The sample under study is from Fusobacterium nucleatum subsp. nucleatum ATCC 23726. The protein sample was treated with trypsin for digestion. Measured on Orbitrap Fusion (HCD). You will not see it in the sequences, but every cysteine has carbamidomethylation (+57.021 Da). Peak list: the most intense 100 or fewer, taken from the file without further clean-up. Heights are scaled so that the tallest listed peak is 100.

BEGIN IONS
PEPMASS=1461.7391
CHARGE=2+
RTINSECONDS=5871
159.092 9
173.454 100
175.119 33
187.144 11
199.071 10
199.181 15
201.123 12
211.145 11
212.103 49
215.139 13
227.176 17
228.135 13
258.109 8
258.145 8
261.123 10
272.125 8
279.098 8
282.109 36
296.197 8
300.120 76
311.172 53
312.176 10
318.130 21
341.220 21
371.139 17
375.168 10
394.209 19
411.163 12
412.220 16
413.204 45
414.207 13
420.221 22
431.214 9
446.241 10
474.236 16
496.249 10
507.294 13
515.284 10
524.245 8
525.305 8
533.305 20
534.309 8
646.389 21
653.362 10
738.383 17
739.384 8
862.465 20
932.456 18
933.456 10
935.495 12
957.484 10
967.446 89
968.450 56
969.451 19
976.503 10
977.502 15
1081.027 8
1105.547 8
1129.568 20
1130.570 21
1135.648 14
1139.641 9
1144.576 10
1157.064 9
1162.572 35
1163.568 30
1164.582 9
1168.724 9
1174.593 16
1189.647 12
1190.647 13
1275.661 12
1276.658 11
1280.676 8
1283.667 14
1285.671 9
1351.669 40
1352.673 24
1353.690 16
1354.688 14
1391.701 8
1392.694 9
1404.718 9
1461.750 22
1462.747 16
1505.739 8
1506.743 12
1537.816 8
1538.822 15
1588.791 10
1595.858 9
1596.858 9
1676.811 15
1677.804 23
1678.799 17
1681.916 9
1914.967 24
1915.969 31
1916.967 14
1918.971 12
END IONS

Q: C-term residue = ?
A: R = arginine.

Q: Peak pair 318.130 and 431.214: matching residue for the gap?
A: The gap is 113.084, which matches leucine or isoleucine (L/I), residue mass 113.084.

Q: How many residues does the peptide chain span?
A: It contains 27 residues.

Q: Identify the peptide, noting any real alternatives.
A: DTTIYPNVTLQGNTEIGENSEILSGTR, 0.90

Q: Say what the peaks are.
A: y1 = 175.119, b2-H2O = 199.071, internal LSG = 258.145, b3-H2O = 300.120, internal PNV = 311.172, internal PNV M+1 = 312.176, b3 = 318.130, internal YPN = 375.168, internal PNVT = 412.220, b4-H2O = 413.204, b4-H2O M+1 = 414.207, y4 = 420.221, b4 = 431.214, internal YPNV = 474.236, internal PNVTL = 525.305, y5 = 533.305, y5 M+1 = 534.309, y6 = 646.389, internal PNVTLQ = 653.362, y8 = 862.465, y9 = 976.503, y10 = 1105.547, y11 = 1162.572, y11 M+1 = 1163.568, y12 = 1275.661, y12 M+1 = 1276.658, y14 = 1505.739, y14 M+1 = 1506.743, y16 = 1676.811, y16 M+1 = 1677.804, y16 M+2 = 1678.799

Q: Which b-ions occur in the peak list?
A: b3 and b4.

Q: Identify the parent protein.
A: Bifunctional protein GlmU (glmU, Q8RHM3), residues 267 to 293.